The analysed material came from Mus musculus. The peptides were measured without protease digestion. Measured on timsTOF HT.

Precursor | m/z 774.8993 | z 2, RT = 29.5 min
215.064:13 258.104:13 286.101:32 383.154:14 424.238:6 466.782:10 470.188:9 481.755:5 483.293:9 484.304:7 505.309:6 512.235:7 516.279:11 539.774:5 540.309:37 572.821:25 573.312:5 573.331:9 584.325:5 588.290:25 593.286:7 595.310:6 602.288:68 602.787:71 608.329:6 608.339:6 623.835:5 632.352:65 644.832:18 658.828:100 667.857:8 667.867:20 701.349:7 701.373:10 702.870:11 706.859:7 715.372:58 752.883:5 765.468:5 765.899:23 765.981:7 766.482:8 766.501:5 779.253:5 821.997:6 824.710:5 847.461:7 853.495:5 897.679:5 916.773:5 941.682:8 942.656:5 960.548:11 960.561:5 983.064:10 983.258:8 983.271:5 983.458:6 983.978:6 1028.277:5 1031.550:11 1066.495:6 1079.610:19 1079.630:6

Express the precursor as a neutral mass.
1547.784 Da, which is the difference m/z − 1.00728 multiplied by 2.

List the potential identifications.
(ac)-GDAPSPEEKLHLIT - very strong, 99%

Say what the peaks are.
215.064,b2
258.104,a3
286.101,b3
383.154,b4
470.188,b5
483.293,y4
540.309,y9^2
593.286,b11-H2O^2
602.288,b11^2
602.787,b11^2 isotope
623.835,y11-NH3^2
632.352,y11^2
658.828,b12^2
667.867,y12^2
706.859,b13-NH3^2
715.372,b13^2
765.899,precursor-H2O^2
1066.495,b10
1079.610,y9

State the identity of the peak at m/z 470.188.
That's b5 at m/z 470.188, in other words the first 5 residues (GDAPS), charge 1+.

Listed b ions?
b2, b3, b4, b5, b10, b11, b12 and b13.

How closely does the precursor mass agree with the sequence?
The computed m/z is 774.8988; the error is therefore +0.6 ppm.